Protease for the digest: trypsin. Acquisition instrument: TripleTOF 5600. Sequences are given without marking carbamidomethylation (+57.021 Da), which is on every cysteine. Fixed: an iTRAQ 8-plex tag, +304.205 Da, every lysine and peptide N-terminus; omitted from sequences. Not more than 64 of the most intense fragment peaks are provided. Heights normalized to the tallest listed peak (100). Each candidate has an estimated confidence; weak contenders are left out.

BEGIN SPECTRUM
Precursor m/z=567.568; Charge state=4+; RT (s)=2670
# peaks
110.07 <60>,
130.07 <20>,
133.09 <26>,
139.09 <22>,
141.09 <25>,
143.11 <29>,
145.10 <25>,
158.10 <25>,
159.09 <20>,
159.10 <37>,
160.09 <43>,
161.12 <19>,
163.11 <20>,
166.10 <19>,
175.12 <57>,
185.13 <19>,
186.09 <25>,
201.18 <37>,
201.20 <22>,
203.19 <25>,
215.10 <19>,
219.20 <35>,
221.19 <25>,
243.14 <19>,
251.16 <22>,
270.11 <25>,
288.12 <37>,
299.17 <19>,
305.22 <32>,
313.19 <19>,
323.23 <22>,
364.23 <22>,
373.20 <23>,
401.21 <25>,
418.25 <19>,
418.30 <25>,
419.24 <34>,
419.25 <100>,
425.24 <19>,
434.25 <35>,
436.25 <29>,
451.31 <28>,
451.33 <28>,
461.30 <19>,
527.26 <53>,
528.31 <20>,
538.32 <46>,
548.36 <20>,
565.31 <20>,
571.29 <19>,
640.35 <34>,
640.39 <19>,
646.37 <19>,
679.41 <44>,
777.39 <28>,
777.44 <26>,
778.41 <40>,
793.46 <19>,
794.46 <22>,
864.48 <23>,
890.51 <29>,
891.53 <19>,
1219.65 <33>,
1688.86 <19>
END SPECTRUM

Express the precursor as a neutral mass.
A neutral mass of 2266.243 Da follows from (m/z − 1.00728) × 4.

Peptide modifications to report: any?
No modifications to list.

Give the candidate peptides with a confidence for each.
#1 NFLNAIATDIIHLHSQR (0.99)

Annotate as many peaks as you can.
110.07 -> imm(H), 175.12 -> y1, 288.12 -> internal ATD, 419.25 -> b1, 527.26 -> y4, 538.32 -> a2, 640.35 -> y5, 679.41 -> b3, 793.46 -> b4, 864.48 -> b5, 890.51 -> y7, 1219.65 -> y10

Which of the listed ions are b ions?
b1, b3, b4 and b5.

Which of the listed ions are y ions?
y1, y4, y5, y7 and y10.

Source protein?
ATP-binding cassette sub-family F member 3 (Abcf3, Q8K268), residues 385 to 401.

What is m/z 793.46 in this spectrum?
mz=793.46; ion=b4; description=the first 4 residues (NFLN), charge 1+